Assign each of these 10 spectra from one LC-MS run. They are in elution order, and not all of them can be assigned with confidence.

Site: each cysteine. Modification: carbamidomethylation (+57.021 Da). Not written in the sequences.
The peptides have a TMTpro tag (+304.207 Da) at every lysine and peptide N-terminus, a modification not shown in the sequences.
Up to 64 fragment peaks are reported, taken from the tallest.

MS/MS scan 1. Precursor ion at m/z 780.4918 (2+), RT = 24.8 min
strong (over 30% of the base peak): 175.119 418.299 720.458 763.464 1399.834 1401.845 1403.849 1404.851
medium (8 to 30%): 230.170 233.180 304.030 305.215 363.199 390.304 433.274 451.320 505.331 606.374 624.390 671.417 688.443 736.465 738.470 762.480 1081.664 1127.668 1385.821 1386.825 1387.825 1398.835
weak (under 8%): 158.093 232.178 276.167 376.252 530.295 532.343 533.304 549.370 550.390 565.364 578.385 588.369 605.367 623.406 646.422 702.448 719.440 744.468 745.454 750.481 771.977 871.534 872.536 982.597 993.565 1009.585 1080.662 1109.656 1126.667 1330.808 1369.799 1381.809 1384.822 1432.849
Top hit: QVRPSHVK as its M+1 isotope
Estimated probability: 85%
Precursor neutral mass: 1558.969 Da (M+1 peak)
Ion assignments: whole tag (305.215) | b(1) (433.274) | y(1) (451.320) | b(2) (532.343) | y(2) (550.390) | b(3)-17 (671.417) | b(3) (688.443) | y(5) (871.534) | b(5) (872.536) | b(6) (1009.585)

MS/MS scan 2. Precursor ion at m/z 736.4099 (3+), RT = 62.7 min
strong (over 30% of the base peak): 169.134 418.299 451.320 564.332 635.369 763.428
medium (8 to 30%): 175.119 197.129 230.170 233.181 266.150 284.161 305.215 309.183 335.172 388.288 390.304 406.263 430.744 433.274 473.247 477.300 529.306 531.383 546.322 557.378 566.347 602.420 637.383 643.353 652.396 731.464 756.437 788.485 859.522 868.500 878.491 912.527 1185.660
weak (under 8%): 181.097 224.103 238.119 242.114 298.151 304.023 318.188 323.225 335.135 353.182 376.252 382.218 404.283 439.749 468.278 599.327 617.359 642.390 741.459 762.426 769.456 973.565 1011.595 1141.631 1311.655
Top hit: SHLVVHSNMEPDVGLLR
Estimated probability: 60%
Precursor neutral mass: 2206.208 Da
Ion assignments: y(1) (175.119) | whole tag (305.215) | b(2) (529.306) | y(5) (557.378) | b(3) (642.390) | b(4) (741.459) | y(7) (769.456)

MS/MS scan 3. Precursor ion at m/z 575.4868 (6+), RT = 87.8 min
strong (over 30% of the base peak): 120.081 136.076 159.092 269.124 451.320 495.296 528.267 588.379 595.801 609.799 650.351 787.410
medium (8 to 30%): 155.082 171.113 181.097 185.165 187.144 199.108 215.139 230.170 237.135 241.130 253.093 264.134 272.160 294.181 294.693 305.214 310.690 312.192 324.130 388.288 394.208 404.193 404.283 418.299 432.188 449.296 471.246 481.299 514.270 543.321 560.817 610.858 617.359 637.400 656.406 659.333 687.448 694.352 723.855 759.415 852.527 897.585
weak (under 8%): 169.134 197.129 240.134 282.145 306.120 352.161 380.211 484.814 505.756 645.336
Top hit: VMDHPGNYVEPTIVTGLVHDAPIVHK as its M+1 isotope
Estimated probability: 99%
Precursor neutral mass: 3446.877 Da (M+1 peak)
Ion assignments: imm. Y (136.076) | int. PG (155.082) | int. GL (171.113) | int. PT-18 (181.097) | int. TI-28 (187.144) | int. TI-18 (197.129) | int. PT (199.108) | int. TI (215.139) | int. VH (237.135) | int. DH (253.093) | int. PGN (269.124) | int. TGL (272.160) | int. PTI-18 (294.181) | y(2)^2+ (294.693) | whole tag (305.214) | int. PTI (312.192) | int. HDA (324.130) | int. VHD (352.161) | b(4)^2+ (394.208) | b(1) (404.283) | int. PGNY (432.188) | y(5)^2+ (449.296) | y(1) (451.320) | b(6)^2+ (471.246) | y(6)^2+ (484.814) | b(7)^2+ (528.267) | y(2) (588.379) | b(8)^2+ (609.799) | y(8)^2+ (610.858) | b(3) (650.351) | b(9)^2+ (659.333) | y(3) (687.448) | b(10)^2+ (723.855) | a(4) (759.415) | b(4) (787.410) | y(5) (897.585)

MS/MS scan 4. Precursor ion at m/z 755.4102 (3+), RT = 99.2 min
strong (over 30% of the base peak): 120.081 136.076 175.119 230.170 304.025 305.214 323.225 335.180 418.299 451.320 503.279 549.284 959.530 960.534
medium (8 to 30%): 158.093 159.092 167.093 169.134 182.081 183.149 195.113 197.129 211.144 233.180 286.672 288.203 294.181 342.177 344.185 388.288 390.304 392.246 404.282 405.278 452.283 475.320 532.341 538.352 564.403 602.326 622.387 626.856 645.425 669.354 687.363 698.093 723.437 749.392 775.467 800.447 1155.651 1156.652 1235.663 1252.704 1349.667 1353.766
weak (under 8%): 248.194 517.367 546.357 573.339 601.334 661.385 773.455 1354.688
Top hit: M(ox)DPSLFPPVPLFSGVPSR as its M+1 isotope
Estimated probability: 85%
Precursor neutral mass: 2263.209 Da (M+1 peak)
Ion assignments: imm. F (120.081) | y(1)-17 (158.093) | y(1) (175.119) | whole tag (305.214) | y(3)-17 (342.177) | b(2)-64 (503.279) | y(6) (602.326) | y(12)^2+ (626.856) | b(4)-64 (687.363) | y(7) (749.392) | y(15)^2+ (800.447) | y(9) (959.530) | y(9) 13C (960.534) | y(11) (1155.651) | y(11) 13C (1156.652) | y(12) (1252.704)

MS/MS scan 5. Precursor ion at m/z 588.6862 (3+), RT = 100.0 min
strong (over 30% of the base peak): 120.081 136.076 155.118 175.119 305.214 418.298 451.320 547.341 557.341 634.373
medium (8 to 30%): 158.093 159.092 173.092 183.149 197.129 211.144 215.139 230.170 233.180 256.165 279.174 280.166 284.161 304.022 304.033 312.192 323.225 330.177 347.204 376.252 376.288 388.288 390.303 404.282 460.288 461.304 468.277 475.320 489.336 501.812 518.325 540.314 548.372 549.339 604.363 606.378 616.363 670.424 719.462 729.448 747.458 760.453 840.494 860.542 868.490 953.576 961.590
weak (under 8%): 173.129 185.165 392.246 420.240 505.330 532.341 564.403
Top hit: IESILM(ox)SLPLTAR
Estimated probability: 90%
Precursor neutral mass: 1763.037 Da
Ion assignments: y(1)-17 (158.093) | int. TA (173.092) | y(1) (175.119) | int. LP-28 (183.149) | int. LT-18 (197.129) | int. LP (211.144) | int. LT (215.139) | y(5)^2+ (279.174) | whole tag (305.214) | int. PLT (312.192) | y(3)-17 (330.177) | y(3) (347.204) | a(1) (390.303) | b(1) (418.298) | y(4) (460.288) | y(5)-17 (540.314) | b(2) (547.341) | y(5) (557.341) | a(3) (606.378) | b(3)-18 (616.363) | b(3) (634.373) | y(6) (670.424) | a(4) (719.462) | b(4)-18 (729.448) | b(4) (747.458) | y(8)-64 (840.494) | b(5) (860.542) | y(9)-64 (953.576)

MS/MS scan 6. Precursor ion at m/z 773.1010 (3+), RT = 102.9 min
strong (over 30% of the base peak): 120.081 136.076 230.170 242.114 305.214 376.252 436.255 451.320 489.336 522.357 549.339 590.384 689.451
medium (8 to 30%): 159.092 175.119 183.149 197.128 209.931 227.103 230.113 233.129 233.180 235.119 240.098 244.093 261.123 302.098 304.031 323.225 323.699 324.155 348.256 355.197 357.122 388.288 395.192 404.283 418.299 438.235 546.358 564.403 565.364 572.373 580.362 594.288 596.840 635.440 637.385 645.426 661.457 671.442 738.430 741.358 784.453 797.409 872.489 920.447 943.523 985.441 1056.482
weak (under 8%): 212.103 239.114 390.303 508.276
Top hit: MLPPEALVPYYTDAK as its M+1 isotope
Estimated probability: 98%
Precursor neutral mass: 2316.281 Da (M+1 peak)
Ion assignments: imm. Y (136.076) | whole tag (305.214) | int. PPE (324.155) | int. PPEA (395.192) | b(1) (436.255) | y(1) (451.320) | int. PPEAL (508.276) | y(2) (522.357) | b(2) (549.339) | y(3) (637.385) | y(4) (738.430) | b(5) (872.489) | b(6) (943.523)

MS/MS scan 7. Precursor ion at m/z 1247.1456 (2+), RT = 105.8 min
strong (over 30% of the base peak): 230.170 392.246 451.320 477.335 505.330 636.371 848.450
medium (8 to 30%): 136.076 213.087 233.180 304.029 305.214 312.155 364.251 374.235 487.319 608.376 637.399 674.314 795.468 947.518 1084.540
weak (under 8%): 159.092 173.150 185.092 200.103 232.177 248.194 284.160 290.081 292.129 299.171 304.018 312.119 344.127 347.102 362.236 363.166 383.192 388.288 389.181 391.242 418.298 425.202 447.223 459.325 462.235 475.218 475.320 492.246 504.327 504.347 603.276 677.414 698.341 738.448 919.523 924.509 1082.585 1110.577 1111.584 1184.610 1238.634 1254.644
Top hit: SLMPDVYQAVCEGTWK as its M+1 isotope
Estimated probability: 99%
Precursor neutral mass: 2492.277 Da (M+1 peak)
Ion assignments: imm. Y (136.076) | imm. W (159.092) | int. PD-28 (185.092) | int. QA (200.103) | int. PD (213.087) | int. CE (290.081) | int. YQ (292.129) | int. QAV (299.171) | whole tag (305.214) | int. PDV (312.155) | int. MPD (344.127) | int. CEG (347.102) | int. YQA (363.166) | a(1) (364.251) | b(1) (392.246) | y(1) (451.320) | int. VYQA (462.235) | int. PDVY (475.218) | a(2) (477.335) | b(2)-18 (487.319) | b(2) (505.330) | int. PDVYQ (603.276) | a(3) (608.376) | b(3) (636.371) | y(2) (637.399) | int. PDVYQA (674.314) | y(3) (738.448) | y(4) (795.468) | b(5) (848.450) | a(6) (919.523) | y(5) (924.509) | b(6) (947.518) | a(7) (1082.585) | y(6) (1084.540) | b(7) (1110.577) | b(7) 13C (1111.584) | b(8) (1238.634) | y(8) (1254.644)

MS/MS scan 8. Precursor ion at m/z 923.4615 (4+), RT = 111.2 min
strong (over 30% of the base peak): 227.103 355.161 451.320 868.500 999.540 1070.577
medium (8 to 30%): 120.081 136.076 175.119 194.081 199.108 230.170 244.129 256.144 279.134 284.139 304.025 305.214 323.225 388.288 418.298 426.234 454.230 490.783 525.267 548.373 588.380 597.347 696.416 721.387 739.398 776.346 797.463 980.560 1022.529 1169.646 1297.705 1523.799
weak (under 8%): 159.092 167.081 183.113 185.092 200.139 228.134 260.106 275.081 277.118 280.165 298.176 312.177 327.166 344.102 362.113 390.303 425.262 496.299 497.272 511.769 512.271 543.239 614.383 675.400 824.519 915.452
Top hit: IM(ox)SSPWMQVCNSFPSLVDYFPGTHHK as its M+1 isotope
Estimated probability: 60%
Precursor neutral mass: 3689.817 Da (M+1 peak)
Ion assignments: imm. F (120.081) | imm. Y (136.076) | imm. W (159.092) | int. PSL-18 (280.165) | int. PSL (298.176) | whole tag (305.214) | int. CNS-18 (344.102) | int. CNS (362.113) | a(1) (390.303) | b(1) (418.298) | y(1) (451.320) | y(6)^2+ (490.783) | int. PSLVD (512.271) | int. PWMQ (543.239) | y(2) (588.380) | b(4)-64 (675.400) | b(4)-18 (721.387) | b(4) (739.398) | y(6) (980.560) | b(6) (1022.529)

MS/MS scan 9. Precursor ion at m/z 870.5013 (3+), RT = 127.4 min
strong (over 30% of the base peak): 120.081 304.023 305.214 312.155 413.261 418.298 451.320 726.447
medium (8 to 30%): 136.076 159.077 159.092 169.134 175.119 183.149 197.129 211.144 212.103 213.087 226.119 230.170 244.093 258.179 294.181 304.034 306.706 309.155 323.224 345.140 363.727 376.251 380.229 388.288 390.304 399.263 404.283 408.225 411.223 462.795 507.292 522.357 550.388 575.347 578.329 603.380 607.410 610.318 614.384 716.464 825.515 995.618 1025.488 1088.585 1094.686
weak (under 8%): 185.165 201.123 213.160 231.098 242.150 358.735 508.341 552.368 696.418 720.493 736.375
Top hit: LPPNVVAVPDVVQAATGADILVF
Estimated probability: 60%
Precursor neutral mass: 2608.482 Da
Ion assignments: imm. F (120.081) | int. GAD (244.093) | whole tag (305.214) | int. PPN (309.155) | int. VPD (312.155) | int. TGAD (345.140) | a(1) (390.304) | int. PPNV (408.225) | int. VPDV (411.223) | b(1) (418.298) | int. PPNVV (507.292) | int. PPNVVA (578.329) | int. PDVVQA (610.318) | b(4) (726.447) | b(5) (825.515) | b(7) (995.618) | b(8) (1094.686)

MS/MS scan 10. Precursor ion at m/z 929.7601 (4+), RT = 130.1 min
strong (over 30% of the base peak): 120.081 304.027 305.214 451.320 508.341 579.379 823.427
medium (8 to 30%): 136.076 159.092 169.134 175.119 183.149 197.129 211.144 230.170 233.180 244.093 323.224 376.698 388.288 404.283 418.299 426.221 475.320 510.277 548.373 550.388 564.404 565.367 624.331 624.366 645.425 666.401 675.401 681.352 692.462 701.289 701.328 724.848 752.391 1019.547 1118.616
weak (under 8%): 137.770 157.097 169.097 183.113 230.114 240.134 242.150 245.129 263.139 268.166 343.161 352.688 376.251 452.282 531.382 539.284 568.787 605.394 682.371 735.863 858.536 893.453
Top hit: GFDQAPVVNESGAILGMVTLGNM(ox)LSSLLAGK as its M+2 isotope
Estimated probability: 50%
Could also be: GFDQAPVVNESGAILGM(ox)VTLGNMLSSLLAGK as its M+2 isotope (35%)
The doubt is over which residue is modified.
Precursor neutral mass: 3715.011 Da (M+2 peak)
Ion assignments (first sequence): imm. F (120.081) | int. GAI (242.150) | int. APV (268.166) | whole tag (305.214) | int. VNE (343.161) | y(1) (451.320) | y(2) (508.341) | int. PVVNE (539.284) | y(3) (579.379) | b(3) (624.331) | y(4) (692.462) | b(4) (752.391) | b(5) (823.427) | b(7) (1019.547) | b(8) (1118.616)

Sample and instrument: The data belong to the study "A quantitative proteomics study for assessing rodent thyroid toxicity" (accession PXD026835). The sample derives from Rattus norvegicus. Proteolysis: trypsin. Instrument = Q Exactive HF; fragmentation = HCD.